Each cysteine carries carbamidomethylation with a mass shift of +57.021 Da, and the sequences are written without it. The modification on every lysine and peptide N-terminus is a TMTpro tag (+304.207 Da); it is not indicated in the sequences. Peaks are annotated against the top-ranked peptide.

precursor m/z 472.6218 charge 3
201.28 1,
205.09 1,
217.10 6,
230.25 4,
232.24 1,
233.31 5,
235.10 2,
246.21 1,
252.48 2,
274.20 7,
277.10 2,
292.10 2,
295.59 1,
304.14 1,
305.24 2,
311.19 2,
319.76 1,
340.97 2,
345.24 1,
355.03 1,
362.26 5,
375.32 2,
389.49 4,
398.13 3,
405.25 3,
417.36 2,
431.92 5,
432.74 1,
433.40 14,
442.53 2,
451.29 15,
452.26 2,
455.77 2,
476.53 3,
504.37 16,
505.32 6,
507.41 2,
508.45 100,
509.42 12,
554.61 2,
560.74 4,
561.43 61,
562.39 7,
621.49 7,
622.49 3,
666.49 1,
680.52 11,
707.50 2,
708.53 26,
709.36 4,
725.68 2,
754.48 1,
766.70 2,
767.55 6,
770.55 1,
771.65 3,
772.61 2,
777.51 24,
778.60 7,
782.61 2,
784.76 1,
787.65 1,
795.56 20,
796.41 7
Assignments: y1 = 451.29; y2 = 508.45; y3 = 621.49; b1 = 362.26; b2 = 433.40; b3 = 504.37; b4 = 561.43; b6 = 795.56; b6-18 = 777.51; a5 = 680.52; y4 or b5 = 708.53; y1 isotope = 452.26; b3 isotope = 505.32; y2 isotope = 509.42; b4 isotope = 562.39; y3 isotope = 622.49; b6-18 isotope = 778.60; b6 isotope = 796.41
Sequence: GAAGFSIGK (0.99)
Monoisotopic mass: 1414.8429 Da
Bond coverage: 7 of 8
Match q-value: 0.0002
Protein match: Small ribosomal subunit protein uS5m (MRPS5, P82675)
Location: 252-260
Taxon: Homo sapiens
Precursor neutral mass: 1414.844 Da
Order taken from the database: F5-S6

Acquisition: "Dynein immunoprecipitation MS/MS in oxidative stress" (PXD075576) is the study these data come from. Sample: Homo sapiens. The study examines how oxidative stress triggers dynein-driven perinuclear clustering of organelles and whether this changes dynein's protein interactions. Dynein was immunoprecipitated from human cells under oxidative stress and control conditions, and co-precipitated proteins were quantified by TMT multiplexing. The protease used was trypsin. MS/MS on Orbitrap Eclipse, fragmentation by HCD. Fragment tolerance: 0.5 m/z.